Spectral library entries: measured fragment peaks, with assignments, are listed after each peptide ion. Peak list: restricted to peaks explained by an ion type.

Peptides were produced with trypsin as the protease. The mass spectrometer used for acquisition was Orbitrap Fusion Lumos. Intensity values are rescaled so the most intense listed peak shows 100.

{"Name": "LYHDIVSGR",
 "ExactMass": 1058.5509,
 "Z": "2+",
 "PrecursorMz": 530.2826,
 "m_z": [110.072,136.076,175.120,249.161,253.095,301.131,302.146,319.175,366.180,396.205,414.217,416.159,418.244,629.330,646.356,765.408,783.414,946.481],
 "int": [17,10,7,8,10,10,3,4,3,3,7,2,9,2,54,4,100,19],
 "ion": ["immonium H","immonium Y","y1","a2","int. HD","int. YH","y3-NH3","y3","int. HDI","b3-H2O","b3","int. YHD","y4","y6-NH3","y6","y7-H2O","y7","y8"]}
Match probability: 99%